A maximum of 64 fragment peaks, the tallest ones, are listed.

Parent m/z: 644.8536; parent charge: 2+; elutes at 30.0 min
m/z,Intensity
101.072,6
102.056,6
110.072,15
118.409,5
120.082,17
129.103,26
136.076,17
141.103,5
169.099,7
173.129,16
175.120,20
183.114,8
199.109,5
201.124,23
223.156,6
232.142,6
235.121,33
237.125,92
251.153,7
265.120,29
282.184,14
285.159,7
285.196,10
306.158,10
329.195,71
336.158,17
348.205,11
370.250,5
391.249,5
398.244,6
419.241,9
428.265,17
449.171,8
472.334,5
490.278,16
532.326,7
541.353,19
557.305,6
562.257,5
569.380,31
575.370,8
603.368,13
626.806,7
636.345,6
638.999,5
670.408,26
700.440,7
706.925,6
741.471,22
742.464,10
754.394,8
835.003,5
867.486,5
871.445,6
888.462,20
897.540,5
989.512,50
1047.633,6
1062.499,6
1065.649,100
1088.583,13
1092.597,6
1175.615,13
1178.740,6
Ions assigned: imm(E) 102.056 | a2 173.129 | y1 175.120 | b2-H2O 183.114 | b2 201.124 | y2 232.142 | b3-H2O 282.184 | y3 329.195 | y4 428.265 | internal TW(diox)E 449.171 | y5 541.353 | internal TW(diox)EL 562.257 | precursor-NH3++ 636.345 | y7-NH3 871.445 | y7 888.462 | y8 989.512 | y9 1088.583 | y10 1175.615
Sequence: LSVTW(diox)ELVPGR (confidence 0.90)
Calculated monoisotopic mass: 1287.6823 Da
Mass error: +8.0 ppm
Bonds covered: 9 of 10
Source protein: Methylenetetrahydrofolate reductase (DEACI_0514, A0A8S0X389)
Precursor neutral mass: 1287.693 Da

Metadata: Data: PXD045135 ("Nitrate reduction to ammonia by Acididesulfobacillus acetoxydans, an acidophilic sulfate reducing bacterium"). Sample organism: Acididesulfobacillus acetoxydans. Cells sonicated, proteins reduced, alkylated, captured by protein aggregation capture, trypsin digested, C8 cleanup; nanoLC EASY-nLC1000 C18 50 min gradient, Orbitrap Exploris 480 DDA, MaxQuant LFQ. The sample: strain: DSM 29876; material: cells; medium: anoxic basal medium with glycerol and yeast extract; time: mid-exponential phase; treatment: nitrate as electron acceptor (20 mM nitrate). Digestion enzyme: trypsin. Which instrument and fragmentation? Orbitrap Exploris 480 and HCD.